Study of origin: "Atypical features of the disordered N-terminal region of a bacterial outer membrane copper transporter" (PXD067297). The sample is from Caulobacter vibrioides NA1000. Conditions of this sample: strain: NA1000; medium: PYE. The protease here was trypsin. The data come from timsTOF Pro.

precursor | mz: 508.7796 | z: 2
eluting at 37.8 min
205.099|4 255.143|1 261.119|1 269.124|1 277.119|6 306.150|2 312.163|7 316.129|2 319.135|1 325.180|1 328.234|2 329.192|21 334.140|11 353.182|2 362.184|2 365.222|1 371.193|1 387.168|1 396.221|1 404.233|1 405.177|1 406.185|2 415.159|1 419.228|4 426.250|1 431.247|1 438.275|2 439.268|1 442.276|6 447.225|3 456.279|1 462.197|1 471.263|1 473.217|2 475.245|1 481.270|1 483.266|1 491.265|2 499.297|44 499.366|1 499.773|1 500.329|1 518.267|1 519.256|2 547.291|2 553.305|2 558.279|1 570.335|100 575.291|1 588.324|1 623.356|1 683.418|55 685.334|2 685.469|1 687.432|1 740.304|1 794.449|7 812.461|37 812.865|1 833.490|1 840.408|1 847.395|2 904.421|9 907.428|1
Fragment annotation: {"570.335": "y6", "683.418": "y7", "499.297": "y5", "812.461": "y8", "329.192": "y3", "334.140": "b3", "794.449": "y8-H2O", "312.163": "y3-NH3", "277.119": "internal-FE", "442.276": "y4", "205.099": "b2", "419.228": "a4", "447.225": "b4", "553.305": "y6-NH3", "316.129": "b3-H2O", "306.150": "a3", "499.773": "precursor-H2O++", "471.263": "y9-H2O++", "518.267": "b5", "255.143": "y2-NH3", "371.193": "internal-EIAG"}
Sequence: GFEIAGIGPR 99%
PTMs: none; Formula: C46H73N13O13; Matched intensity: 83%; Bond coverage: 6 of 9; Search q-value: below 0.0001; Protein match: Outer membrane protein assembly factor BamA (bamA, A0A0H3C9L0); Organism: Caulobacter vibrioides; Neutral mass: 1015.545 Da; Order not shown by the fragments: G1-F2, G8-R10